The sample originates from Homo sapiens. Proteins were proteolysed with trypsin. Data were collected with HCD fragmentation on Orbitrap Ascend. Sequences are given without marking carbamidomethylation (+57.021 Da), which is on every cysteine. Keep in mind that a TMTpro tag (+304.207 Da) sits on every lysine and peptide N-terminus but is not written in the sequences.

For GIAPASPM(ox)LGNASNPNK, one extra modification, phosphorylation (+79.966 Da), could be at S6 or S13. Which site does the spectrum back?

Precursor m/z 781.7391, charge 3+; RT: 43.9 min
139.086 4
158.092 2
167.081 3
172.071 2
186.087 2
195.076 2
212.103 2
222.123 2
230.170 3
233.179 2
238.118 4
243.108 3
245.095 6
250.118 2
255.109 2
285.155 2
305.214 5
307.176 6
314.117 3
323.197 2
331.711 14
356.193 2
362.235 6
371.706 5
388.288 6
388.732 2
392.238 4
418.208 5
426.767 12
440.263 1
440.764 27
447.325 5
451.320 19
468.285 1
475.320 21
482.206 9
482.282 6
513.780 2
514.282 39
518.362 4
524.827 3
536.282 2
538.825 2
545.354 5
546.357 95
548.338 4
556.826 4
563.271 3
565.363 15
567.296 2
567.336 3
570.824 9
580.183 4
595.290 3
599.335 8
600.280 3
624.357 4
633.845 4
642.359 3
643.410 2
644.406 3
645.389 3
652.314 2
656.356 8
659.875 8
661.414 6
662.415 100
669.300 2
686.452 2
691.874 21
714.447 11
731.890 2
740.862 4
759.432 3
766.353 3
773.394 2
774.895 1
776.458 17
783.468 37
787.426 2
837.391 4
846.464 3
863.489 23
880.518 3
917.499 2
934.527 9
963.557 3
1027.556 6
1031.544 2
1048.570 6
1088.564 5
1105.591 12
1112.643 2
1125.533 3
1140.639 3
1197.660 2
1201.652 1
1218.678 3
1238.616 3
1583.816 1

Ion evidence (y5 at 863.489, y6 at 934.527 and y8 at 1105.591) fits S6, not S13. The modification lies on S6, hence GIAPAS(ph)PM(ox)LGNASNPNK.

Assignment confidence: 0.99
Annotation:
158.092: int. NA-CO
172.071: int. GN
186.087: int. NA
212.103: int. NP
243.108: int. GNA
245.095: int. PM(ox)
285.155: int. LGN
305.214: tag ion
323.197: y3-NH3²⁺
331.711: y3²⁺
356.193: int. LGNA
362.235: b1
388.732: y4²⁺
447.325: a2
451.320: y1
475.320: b2
518.362: a3
546.357: b3
548.338: y2-NH3
565.363: y2
580.183: int. PAS(ph)PM(ox)
600.280: int. PM(ox)LGNA
643.410: b4
644.406: y3-H2O
645.389: y3-NH3
662.415: y3
686.452: a5
714.447: b5
731.890: y11²⁺
759.432: y4-NH3
776.458: y4
783.468: b6-H3PO4
846.464: y5-NH3
863.489: y5
880.518: b7-H3PO4
917.499: y6-NH3
934.527: y6
1027.556: b8-H3PO4
1031.544: y7-NH3
1048.570: y7
1088.564: y8-NH3
1105.591: y8
1125.533: b8
1140.639: b9-H3PO4
1197.660: b10-H3PO4
1201.652: y9-NH3
1218.678: y9
1238.616: b9
1583.816: b14-H3PO4